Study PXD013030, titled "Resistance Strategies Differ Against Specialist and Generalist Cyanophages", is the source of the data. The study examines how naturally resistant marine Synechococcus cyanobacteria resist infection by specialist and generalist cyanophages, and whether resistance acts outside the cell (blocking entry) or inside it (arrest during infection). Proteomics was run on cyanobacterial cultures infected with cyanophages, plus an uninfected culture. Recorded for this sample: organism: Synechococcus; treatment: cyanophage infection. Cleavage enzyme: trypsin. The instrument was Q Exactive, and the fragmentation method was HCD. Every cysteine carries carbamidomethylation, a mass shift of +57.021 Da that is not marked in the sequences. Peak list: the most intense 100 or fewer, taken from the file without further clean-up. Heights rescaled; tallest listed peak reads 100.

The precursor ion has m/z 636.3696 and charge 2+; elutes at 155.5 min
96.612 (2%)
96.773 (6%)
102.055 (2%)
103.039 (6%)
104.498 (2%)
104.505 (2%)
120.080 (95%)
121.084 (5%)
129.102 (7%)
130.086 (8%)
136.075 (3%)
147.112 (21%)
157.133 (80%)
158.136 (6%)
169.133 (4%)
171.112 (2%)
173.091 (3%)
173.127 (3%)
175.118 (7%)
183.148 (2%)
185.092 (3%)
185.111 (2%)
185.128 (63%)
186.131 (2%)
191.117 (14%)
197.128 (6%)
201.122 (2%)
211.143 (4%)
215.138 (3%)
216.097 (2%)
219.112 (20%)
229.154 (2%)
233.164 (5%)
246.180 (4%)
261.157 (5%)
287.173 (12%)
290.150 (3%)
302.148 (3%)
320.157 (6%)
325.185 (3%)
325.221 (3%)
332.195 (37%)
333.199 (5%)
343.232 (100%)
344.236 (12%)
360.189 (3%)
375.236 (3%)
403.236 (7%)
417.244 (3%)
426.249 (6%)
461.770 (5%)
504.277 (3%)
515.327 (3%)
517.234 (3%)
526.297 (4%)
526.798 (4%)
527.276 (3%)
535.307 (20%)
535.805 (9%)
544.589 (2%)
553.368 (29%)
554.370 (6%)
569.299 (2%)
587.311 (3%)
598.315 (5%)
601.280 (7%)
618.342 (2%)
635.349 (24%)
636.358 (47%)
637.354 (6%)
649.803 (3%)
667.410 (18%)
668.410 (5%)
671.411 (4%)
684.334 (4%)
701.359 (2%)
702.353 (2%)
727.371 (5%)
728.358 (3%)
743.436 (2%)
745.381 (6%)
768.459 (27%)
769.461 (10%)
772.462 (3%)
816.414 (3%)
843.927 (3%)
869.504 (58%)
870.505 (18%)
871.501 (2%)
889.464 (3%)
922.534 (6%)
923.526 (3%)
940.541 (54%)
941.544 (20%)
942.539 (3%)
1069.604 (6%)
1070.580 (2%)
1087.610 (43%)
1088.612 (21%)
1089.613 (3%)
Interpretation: ALFATTNPIPVK, 0.99
Monoisotopic mass: 1270.7285 Da
Precursor mass error: -3.0 ppm
Matched intensity: 81%
Bond coverage: 10 of 11
Precursor neutral mass: 1270.725 Da
Order not shown by the fragments: A1-L2
Peak assignments: 120.080 F immonium | 121.084 F immonium 13C | 129.102 y1-H2O | 130.086 y1-NH3 | 147.112 y1 | 157.133 a2 | 158.136 a2 13C | 169.133 int(PV-CO) | 173.091 int(AT) | 183.148 int(PI-CO) | 185.128 b2 | 186.131 b2 13C | 191.117 int(FA-CO) | 197.128 int(PV) | 211.143 int(PI) | 216.097 int(TN) | 219.112 int(FA) | 229.154 y2-NH3 | 233.164 int(LF-CO) | 246.180 y2 | 261.157 int(LF) | 302.148 int(FAT-H2O) | 320.157 int(FAT) | 325.185 int(NPI) | 325.221 y3-H2O | 332.195 b3 | 333.199 b3 13C | 343.232 y3 | 344.236 y3 13C | 375.236 a4 | 403.236 b4 | 426.249 y8-H2O 2+ | 461.770 y9-H2O 2+ | 504.277 b5 | 535.307 y10-H2O 2+ | 535.805 y10-H2O 2+ 13C | 553.368 y5 | 554.370 y5 13C | 587.311 b6-H2O | 667.410 y6 | 668.410 y6 13C | 701.359 b7-H2O | 768.459 y7 | 769.461 y7 13C | 816.414 b8 | 869.504 y8 | 870.505 y8 13C | 871.501 y8 13C2 | 922.534 y9-H2O | 940.541 y9 | 941.544 y9 13C | 1069.604 y10-H2O | 1070.580 y10-NH3 | 1087.610 y10 | 1088.612 y10 13C | 1089.613 y10 13C2